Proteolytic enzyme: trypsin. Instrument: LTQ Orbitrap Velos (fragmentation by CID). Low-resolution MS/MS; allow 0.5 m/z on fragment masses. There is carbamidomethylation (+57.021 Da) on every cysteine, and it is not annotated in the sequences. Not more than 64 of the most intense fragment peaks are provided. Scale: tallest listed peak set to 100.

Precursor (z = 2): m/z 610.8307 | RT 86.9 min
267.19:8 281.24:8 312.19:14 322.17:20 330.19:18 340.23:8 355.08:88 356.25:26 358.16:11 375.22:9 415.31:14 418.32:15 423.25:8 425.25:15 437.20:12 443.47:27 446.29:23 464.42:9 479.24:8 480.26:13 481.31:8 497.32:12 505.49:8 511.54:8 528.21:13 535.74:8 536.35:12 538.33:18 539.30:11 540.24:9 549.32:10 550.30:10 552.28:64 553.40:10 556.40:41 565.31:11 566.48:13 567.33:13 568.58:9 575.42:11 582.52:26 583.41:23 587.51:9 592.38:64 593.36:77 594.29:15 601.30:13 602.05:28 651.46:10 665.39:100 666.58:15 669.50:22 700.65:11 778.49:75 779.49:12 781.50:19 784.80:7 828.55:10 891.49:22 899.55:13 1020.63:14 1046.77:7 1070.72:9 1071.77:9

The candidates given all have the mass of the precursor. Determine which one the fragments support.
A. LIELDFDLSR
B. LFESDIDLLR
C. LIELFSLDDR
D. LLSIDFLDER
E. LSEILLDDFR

The answer is E, LSEILLDDFR.

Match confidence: near certain
Peak identities: 312.19 is b3-H2O, 322.17 is y2, 330.19 is b3, 415.31 is a4, 425.25 is b4-H2O, 437.20 is y3, 446.29 is y7++, 538.33 is b5-H2O, 552.28 is y4, 553.40 is y4 13C, 556.40 is b5, 602.05 is precursor-H2O++, 651.46 is b6-H2O, 665.39 is y5, 666.58 is y5 13C, 669.50 is b6, 778.49 is y6, 779.49 is y6 13C, 891.49 is y7, 899.55 is b8, 1020.63 is y8, 1046.77 is b9